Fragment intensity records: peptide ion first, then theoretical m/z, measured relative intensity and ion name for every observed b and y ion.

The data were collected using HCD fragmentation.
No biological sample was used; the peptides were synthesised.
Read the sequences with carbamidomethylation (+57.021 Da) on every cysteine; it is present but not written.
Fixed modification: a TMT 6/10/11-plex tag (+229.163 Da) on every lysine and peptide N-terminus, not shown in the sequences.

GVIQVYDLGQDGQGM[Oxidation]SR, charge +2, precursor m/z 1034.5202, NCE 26
262.151   0.05 (y2)
386.260   0.17 (b2)
499.344   0.21 (b3)
627.403   0.22 (b4)
651.288   0.94 (y6)
726.471   0.36 (b5)
766.315   0.07 (y7)
889.534   0.18 (b6)
951.395   0.18 (y9)
1004.561   1.00 (b7)
1064.479   0.78 (y10)
1117.646   0.19 (b8)
1179.506   0.09 (y11)
1342.569   0.20 (y12)
1417.752   0.79 (b11)
1441.638   0.06 (y13)
1569.696   0.16 (y14)
1682.780   0.14 (y15)

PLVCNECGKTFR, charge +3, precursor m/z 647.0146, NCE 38
175.119   1.00 (y1)
322.187   0.22 (y2)
327.223   0.05 (b1)
390.750   0.03 (y4(2+))
419.261   0.15 (y5(2+))
423.235   0.15 (y3)
440.307   0.95 (b2)
499.276   0.62 (y6(2+))
539.375   0.92 (b3)
563.797   0.08 (y7(2+))
620.819   0.12 (y8(2+))
699.406   0.25 (b4)
700.834   0.25 (y9(2+))
750.368   0.33 (y10(2+))
758.904   0.15 (b9(2+))
806.910   0.15 (y11(2+))
809.428   0.15 (b10(2+))
813.449   0.18 (b5)
837.514   0.08 (y5)
882.963   0.33 (b11(2+))
942.492   0.15 (b6)
997.545   0.10 (y6)
1102.522   0.03 (b7)
1126.588   0.05 (y7)
1240.631   0.07 (y8)
1400.661   0.17 (y9)
1499.730   0.05 (y10)
1612.814   0.03 (y11)

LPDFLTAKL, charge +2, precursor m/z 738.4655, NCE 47
343.254   1.00 (b1)
440.307   0.03 (b2)
489.360   0.31 (y2)
555.334   0.54 (b3)
560.397   0.22 (y3)
661.445   0.28 (y4)
702.402   0.14 (b4)
774.529   0.07 (y5)
815.486   0.06 (b5)
916.534   0.04 (b6)
921.597   0.05 (y6)
1133.677   0.06 (y8)

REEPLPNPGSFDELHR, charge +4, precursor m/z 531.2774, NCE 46
156.593   0.03 (y2(2+))
175.119   0.52 (y1)
193.639   0.04 (b1(2+))
213.135   0.01 (y3(2+))
258.161   0.08 (b2(2+))
312.178   0.18 (y2)
322.682   0.58 (b3(2+))
371.208   0.70 (b4(2+))
386.271   0.06 (b1)
425.262   0.23 (y3)
427.750   1.00 (b5(2+))
476.277   0.32 (b6(2+))
515.314   0.05 (b2)
533.298   0.80 (b7(2+))
554.305   0.34 (y4)
581.825   0.03 (b8(2+))
610.335   0.06 (b9(2+))
644.357   0.13 (b3)
669.331   0.26 (y5)
741.409   0.06 (b4)
816.400   0.09 (y6)
854.493   0.21 (b5)
903.432   0.11 (y7)
960.453   0.11 (y8)
1057.506   0.03 (y9)
1065.589   0.06 (b7)

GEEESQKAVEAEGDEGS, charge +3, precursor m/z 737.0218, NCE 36
106.050   0.09 (y1)
163.071   0.12 (y2)
287.192   0.05 (b1)
292.114   0.03 (y3)
416.234   0.13 (b2)
464.162   0.03 (y5)
545.277   0.11 (b3)
593.205   0.03 (y6)
623.838   0.49 (b7(2+))
659.356   0.87 (b8(2+))
674.319   0.13 (b4)
708.890   0.78 (b9(2+))
761.352   0.05 (b5)
773.412   1.00 (b10(2+))
808.930   0.45 (b11(2+))
873.452   0.48 (b12(2+))
889.410   0.06 (b6)
901.962   0.15 (b13(2+))
959.476   0.68 (b14(2+))
1023.997   0.16 (b15(2+))

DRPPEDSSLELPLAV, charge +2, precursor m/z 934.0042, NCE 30
189.123   0.05 (y2)
302.207   0.02 (y3)
345.197   0.06 (b1)
399.260   0.41 (y4)
501.298   0.06 (b2)
512.344   0.06 (y5)
557.272   0.01 (b8(2+))
613.814   0.06 (b9(2+))
678.336   0.67 (b10(2+))
734.878   1.00 (b11(2+))
761.909   0.01 (y14(2+))
783.404   0.40 (b12(2+))
824.446   0.02 (b5)
839.946   0.57 (b13(2+))
875.465   0.45 (b14(2+))
939.473   0.11 (b6)
1113.537   0.01 (b8)
1226.621   0.04 (b9)
1355.664   0.20 (b10)
1366.710   0.01 (y13)
1468.748   0.37 (b11)
1522.811   0.02 (y14)

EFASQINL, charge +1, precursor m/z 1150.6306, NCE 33
246.145   0.02 (y2)
359.213   0.43 (b1)
506.281   0.47 (b2)
577.318   0.54 (b3)
664.350   0.46 (b4)
792.409   1.00 (b5)
905.493   0.46 (b6)
1019.536   0.22 (b7)

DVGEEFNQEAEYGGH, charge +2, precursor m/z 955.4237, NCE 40
156.077   1.00 (y1)
213.098   0.35 (y2)
270.120   0.37 (y3)
345.197   0.42 (b1)
433.183   0.19 (y4)
444.266   0.17 (b2)
501.287   0.13 (b3)
562.226   0.02 (y5)
630.330   0.26 (b4)
633.263   0.03 (y6)
759.372   0.38 (b5)
906.441   0.13 (b6)
1020.484   0.11 (b7)
1148.542   0.05 (b8)
1277.585   0.04 (b9)
1348.622   0.02 (b10)
1477.664   0.02 (b11)

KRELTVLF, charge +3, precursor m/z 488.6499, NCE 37
166.086   0.40 (y1)
279.170   0.09 (y2)
436.790   0.07 (b3(2+))
493.332   0.08 (b4(2+))
543.855   1.00 (b5(2+))
592.370   0.03 (y5)
593.390   0.69 (b6(2+))
649.932   0.13 (b7(2+))
1086.703   0.05 (b5)

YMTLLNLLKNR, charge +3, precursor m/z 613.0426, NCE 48
175.119   0.62 (y1)
289.162   0.16 (y2)
323.714   0.02 (y3(2+))
380.256   0.03 (y4(2+))
393.234   0.83 (b1)
436.798   0.04 (y5(2+))
493.819   0.04 (y6(2+))
524.274   0.64 (b2)
550.361   0.07 (y7(2+))
606.903   0.05 (y8(2+))
625.322   1.00 (b3)
646.420   0.08 (y3)
657.427   0.07 (y9(2+))
722.947   0.07 (y10(2+))
738.406   0.64 (b4)
759.504   0.11 (y4)
851.490   0.23 (b5)
872.588   0.07 (y5)
965.533   0.21 (b6)
986.631   0.16 (y6)
1078.617   0.03 (b7)
1099.715   0.14 (y7)
1212.799   0.07 (y8)
1313.847   0.05 (y9)

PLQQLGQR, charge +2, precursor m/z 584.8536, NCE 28
175.119   1.00 (y1)
303.178   0.05 (y2)
360.199   0.20 (y3)
440.307   0.40 (b2)
473.283   0.15 (y4)
568.366   0.45 (b3)
601.342   0.20 (y5)
696.424   0.50 (b4)
729.400   0.25 (y6)
809.508   0.50 (b5)
842.484   0.10 (y7)
866.530   0.20 (b6)
994.588   0.30 (b7)

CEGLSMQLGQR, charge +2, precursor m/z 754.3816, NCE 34
175.119   1.00 (y1)
303.178   0.07 (y2)
360.199   0.22 (y3)
390.201   0.65 (b1)
473.283   0.20 (y4)
519.243   0.54 (b2)
576.265   0.30 (b3)
601.342   0.15 (y5)
689.349   0.66 (b4)
732.382   0.41 (y6)
776.381   0.78 (b5)
819.414   0.37 (y7)
907.422   0.43 (b6)
989.520   0.63 (y9)
1035.480   0.63 (b7)
1118.562   0.49 (y10)
1148.564   0.24 (b8)
1205.586   0.12 (b9)
1333.644   0.27 (b10)